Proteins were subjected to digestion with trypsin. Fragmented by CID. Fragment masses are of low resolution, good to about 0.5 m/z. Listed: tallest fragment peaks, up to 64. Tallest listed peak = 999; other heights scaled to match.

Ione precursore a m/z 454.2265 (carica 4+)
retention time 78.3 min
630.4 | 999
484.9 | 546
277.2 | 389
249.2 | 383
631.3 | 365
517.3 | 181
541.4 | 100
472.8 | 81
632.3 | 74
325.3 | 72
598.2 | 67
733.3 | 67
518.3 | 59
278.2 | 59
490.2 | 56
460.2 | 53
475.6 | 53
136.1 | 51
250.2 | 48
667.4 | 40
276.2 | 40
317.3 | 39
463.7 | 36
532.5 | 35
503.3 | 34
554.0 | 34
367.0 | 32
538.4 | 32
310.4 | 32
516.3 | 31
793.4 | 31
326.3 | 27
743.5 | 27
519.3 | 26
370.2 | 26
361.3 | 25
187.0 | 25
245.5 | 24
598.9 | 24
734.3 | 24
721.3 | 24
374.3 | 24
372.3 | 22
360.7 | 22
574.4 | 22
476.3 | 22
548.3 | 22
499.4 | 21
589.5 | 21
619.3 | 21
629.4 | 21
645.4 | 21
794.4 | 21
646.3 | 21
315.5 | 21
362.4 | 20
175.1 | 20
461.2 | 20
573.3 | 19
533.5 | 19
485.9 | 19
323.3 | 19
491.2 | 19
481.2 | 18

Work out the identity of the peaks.
y1 (175.1), a2 (276.2), y8^2 (484.9), b4 (490.2), b4 isotope (491.2), y4 (538.4), y9^2 (541.4), b5 (619.3), y5 (667.4), b6 (733.3), b6 isotope (734.3)

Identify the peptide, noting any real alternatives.
RM[+15.9949]ADENLDSVEIHLR
ID confidence: very high, 98%
Alternatives: none in contention

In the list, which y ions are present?
y1, y4, y5, y8 and y9.

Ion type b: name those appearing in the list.
b4, b5 and b6.

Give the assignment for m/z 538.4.
The annotation at m/z 538.4 is y4, which stands for the last 4 residues (IHLR), charge 1+.